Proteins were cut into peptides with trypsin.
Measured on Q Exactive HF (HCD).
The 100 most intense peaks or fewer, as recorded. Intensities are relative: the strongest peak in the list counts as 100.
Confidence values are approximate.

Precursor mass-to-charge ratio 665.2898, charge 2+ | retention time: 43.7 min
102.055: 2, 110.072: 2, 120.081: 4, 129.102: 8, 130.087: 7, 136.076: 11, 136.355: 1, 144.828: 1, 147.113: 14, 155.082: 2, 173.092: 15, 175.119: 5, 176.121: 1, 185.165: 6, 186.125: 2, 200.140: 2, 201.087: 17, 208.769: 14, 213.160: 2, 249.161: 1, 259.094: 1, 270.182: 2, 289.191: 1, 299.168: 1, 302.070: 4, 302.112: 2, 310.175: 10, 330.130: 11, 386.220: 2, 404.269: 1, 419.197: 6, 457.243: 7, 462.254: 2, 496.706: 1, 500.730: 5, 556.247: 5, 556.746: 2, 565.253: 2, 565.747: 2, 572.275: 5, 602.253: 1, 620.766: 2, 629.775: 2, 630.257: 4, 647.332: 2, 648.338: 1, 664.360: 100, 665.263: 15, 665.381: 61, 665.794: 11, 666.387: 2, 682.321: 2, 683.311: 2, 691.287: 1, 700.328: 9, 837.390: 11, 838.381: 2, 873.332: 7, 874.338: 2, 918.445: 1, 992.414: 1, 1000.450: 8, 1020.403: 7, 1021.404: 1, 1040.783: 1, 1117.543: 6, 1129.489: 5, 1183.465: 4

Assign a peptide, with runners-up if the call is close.
AEEYHQDFYK
Certainty: 0.99
Runners-up: none

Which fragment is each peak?
102.06 = imm(E), 110.07 = imm(H), 120.08 = imm(F), 129.10 = y1-H2O, 130.09 = y1-NH3, 136.08 = imm(Y), 147.11 = y1, 173.09 = a2, 201.09 = b2, 259.09 = internal EE, 310.18 = y2, 330.13 = b3, 419.20 = y6++, 457.24 = y3, 500.73 = y7++, 556.25 = y8-H2O++, 556.75 = y8-H2O++ M+1, 565.25 = y8++, 572.28 = y4, 602.25 = a5, 620.77 = y9-H2O++, 629.78 = y9++, 630.26 = b5, 682.32 = y5-H2O, 683.31 = y5-NH3, 700.33 = y5, 837.39 = y6, 873.33 = b7, 874.34 = b7 M+1, 992.41 = a8, 1000.45 = y7, 1020.40 = b8, 1021.40 = b8 M+1, 1129.49 = y8, 1183.47 = b9

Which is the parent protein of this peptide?
Peptide methionine sulfoxide reductase MsrA (msrA, A0A3Q8CYM4, Liquorilactobacillus hordei), residues 142 to 151.

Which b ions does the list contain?
b2, b3, b5, b7, b8 and b9.